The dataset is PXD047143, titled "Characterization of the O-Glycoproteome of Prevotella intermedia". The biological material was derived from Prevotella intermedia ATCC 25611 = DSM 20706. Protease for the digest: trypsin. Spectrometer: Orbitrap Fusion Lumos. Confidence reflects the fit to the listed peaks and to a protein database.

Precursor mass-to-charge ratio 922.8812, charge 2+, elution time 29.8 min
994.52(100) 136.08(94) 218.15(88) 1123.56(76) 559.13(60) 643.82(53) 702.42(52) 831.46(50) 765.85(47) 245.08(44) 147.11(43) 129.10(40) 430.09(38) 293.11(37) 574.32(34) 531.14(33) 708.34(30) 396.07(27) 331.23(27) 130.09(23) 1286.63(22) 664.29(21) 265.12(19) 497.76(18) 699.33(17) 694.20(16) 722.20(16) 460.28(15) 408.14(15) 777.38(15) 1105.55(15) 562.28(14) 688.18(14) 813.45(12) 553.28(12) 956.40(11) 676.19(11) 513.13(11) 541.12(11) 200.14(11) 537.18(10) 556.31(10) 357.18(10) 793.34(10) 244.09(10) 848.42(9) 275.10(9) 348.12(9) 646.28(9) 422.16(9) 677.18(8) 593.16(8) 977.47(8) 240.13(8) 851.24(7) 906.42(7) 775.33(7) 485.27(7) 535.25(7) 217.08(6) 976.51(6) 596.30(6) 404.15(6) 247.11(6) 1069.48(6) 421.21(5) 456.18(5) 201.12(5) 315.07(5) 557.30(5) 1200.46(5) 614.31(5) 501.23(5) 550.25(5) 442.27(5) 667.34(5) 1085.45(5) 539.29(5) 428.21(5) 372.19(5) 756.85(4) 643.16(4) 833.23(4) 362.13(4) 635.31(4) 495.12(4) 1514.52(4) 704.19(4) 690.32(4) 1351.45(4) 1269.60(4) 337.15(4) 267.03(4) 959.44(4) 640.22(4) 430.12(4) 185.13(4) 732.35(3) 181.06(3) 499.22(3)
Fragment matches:
y1: 147.11
y2: 218.15
y3: 331.23
y4: 460.28
y5: 574.32
y6: 702.42
y7: 831.46
y8: 994.52
y8++: 497.76
y9: 1123.56
y9++: 562.28
y10: 1286.63
y10++: 643.82
y11++: 708.34
y12++: 765.85
b2: 315.07
b3: 430.09
b4: 559.13
b5: 722.20
b6: 851.24
b11: 1514.52
y1-H2O: 129.10
y1-NH3: 130.09
y2-H2O: 200.14
y2-NH3: 201.12
y4-H2O: 442.27
y5-H2O: 556.31
y5-NH3: 557.30
y7-H2O: 813.45
y8-H2O: 976.51
y9-H2O: 1105.55
y9-H2O++: 553.28
y10-NH3: 1269.60
y11-H2O++: 699.33
y12-H2O++: 756.85
b4-H2O: 541.12
b5-H2O: 704.19
b6-H2O: 833.23
a4: 531.14
a5: 694.20
IA internal: 185.13
DE-CO internal: 217.08
NE internal: 244.09
DE internal: 245.08
EY-CO internal: 265.12
C[Trioxidation]D internal: 267.03
EY-H2O internal: 275.10
EY internal: 293.11
NEI internal: 357.18
EKN internal: 372.19
C[Trioxidation]DE internal: 396.07
EYE-H2O internal: 404.15
DEY internal: 408.14
YEK internal: 421.21
EYE internal: 422.16
NEIA internal: 428.21
YEY internal: 456.18
KNEI internal: 485.27
EKNE internal: 501.23
YEKN internal: 535.25
DEYE internal: 537.18
EYEK internal: 550.25
immonium Y: 136.08
Rank 1: YC[Trioxidation]DEYEYEKNEIAK (90%)
Modified residues: trioxidation on C2
Theoretical neutral mass: 1843.7458 Da
Matched intensity: 84%
Backbone bonds with an ion: 12 of 13
Measured neutral mass: 1843.748 Da
Order not shown by the fragments: Y1-C2